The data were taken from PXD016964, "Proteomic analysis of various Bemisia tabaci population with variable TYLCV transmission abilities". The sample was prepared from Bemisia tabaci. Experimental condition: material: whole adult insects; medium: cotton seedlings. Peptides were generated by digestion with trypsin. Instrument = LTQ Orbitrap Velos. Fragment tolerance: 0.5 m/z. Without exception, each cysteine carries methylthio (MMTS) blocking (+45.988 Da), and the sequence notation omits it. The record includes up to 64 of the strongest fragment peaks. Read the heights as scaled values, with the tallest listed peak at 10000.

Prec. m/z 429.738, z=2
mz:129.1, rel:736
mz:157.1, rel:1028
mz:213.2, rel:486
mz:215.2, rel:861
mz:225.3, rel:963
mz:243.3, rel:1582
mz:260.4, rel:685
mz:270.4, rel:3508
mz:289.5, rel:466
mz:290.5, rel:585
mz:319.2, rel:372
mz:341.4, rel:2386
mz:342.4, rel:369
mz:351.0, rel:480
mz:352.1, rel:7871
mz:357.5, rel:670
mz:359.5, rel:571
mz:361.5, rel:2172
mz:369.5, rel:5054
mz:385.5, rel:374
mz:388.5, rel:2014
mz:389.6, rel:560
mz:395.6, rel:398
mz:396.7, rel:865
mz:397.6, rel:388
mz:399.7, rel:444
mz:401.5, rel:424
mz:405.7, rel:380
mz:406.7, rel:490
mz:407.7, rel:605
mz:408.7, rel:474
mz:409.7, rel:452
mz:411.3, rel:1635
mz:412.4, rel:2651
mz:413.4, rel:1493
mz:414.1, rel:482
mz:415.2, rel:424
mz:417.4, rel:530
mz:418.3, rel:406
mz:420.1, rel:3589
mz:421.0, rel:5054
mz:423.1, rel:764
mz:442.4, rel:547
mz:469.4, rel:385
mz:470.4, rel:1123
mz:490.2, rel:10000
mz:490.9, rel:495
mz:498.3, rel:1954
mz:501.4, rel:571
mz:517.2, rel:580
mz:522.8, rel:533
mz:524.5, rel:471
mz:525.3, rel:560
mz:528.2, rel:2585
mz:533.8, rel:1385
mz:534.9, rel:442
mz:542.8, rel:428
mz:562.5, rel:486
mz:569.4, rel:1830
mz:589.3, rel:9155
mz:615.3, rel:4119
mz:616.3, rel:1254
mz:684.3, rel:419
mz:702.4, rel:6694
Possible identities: {"GVLVEADR": 0.99}
PTMs: none
Chemical formula: C36H63N11O13
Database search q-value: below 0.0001
From protein: Protein kinase C and casein kinase substrate in neurons protein 2 (BEMITA_LOCUS13880, A0A9P0ALF1)
Order not fixed by the main ion series: G1-V2, D7-R8
Interpreted peaks: a2 129.1 | b2 157.1 | b3 270.4 | y6 2+ 352.1 | p-H2O 2+ 421.0 | y4 490.2 | b5 498.3 | b6 569.4 | y5 589.3 | y6 702.4